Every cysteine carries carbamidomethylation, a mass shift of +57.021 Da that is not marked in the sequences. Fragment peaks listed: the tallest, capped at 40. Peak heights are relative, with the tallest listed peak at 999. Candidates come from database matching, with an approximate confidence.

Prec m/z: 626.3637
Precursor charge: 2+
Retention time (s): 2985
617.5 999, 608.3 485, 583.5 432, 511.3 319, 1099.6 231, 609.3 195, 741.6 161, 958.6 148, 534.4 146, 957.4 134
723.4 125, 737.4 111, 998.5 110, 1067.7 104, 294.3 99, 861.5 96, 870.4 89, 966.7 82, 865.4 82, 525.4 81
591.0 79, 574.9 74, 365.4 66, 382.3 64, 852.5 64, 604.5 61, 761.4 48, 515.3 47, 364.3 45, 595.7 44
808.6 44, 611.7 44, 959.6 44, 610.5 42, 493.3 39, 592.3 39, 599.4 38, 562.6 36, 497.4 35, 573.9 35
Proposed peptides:
* ALTTQLIEQTK[Label:13C(6)] (99%)
Modified residues: a heavy SILAC label on K11
Calculated mass: 1250.7177 Da
Mass error: -3.9 ppm
Matched intensity: 58%
Bonds covered: 9 of 10
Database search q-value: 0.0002
Protein: Thimet oligopeptidase (Thop1, Q8C1A5)
Location: 35-45
Organism: Mus musculus
Stretches of unproven order: none
Annotated peaks:
364.3	y3-H2O+
382.3	y3+
493.3	y4-H2O+
497.4	b5-H2O+
511.3	y4+
515.3	b5+
525.4	y9-H2O++
534.4	y9++
591.0	y10++
617.5	p-H2O++
723.4	b7-H2O+
737.4	y6+
741.6	b7+
852.5	b8-H2O+
865.4	y7+
870.4	b8+
966.7	y8+
998.5	b9+
1067.7	y9+
1099.6	b10+

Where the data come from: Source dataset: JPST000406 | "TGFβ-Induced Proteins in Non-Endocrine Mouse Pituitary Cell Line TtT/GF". Derived from Mus musculus. Recorded for this sample: strain: TtT/GF; material: cultured cells; silac mix: vehicle (light) and TGFβ (heavy); fraction: fraction 13. Digestion of the proteins employed trypsin. Data were collected on LTQ Orbitrap. Fragment tolerance: 0.5 m/z.